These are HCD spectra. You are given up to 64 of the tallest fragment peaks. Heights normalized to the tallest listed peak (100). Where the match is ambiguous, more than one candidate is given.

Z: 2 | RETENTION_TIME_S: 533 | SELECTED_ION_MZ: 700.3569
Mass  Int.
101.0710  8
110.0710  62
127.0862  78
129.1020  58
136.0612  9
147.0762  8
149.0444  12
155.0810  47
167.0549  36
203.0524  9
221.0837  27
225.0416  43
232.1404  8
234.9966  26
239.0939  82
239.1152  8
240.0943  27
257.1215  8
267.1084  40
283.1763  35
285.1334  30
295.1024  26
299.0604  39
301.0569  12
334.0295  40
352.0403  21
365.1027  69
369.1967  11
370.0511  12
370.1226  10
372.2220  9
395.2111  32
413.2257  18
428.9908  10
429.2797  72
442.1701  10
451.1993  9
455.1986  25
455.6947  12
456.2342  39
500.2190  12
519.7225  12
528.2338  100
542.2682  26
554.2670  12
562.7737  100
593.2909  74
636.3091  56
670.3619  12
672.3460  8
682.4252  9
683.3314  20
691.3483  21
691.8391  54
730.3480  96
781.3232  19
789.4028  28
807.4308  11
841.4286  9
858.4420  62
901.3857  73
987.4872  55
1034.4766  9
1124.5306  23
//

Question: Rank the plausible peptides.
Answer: KFHEKHHSHRG - 99%

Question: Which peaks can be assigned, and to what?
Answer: imm. H 110.07; y2 232.14; y3 369.20; b3-18 395.21; b3 413.23; y4 456.23; b4 542.27; y9-17(2+) 554.27; y9(2+) 562.77; y5 593.29; y10(2+) 636.31; b5 670.36; precursor-18(2+) 691.35; precursor-17(2+) 691.84; y6 730.35; b6-18 789.40; b6 807.43; y7-17 841.43; y7 858.44; y8 987.49; y9 1124.53

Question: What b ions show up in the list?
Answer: b3, b4, b5 and b6.

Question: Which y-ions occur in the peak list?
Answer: y2, y3, y4, y5, y6, y7, y8, y9 and y10.

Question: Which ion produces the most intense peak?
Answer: What appears at m/z 562.7737 is y9(2+), namely the last 9 residues (HEKHHSHRG), charge 2+.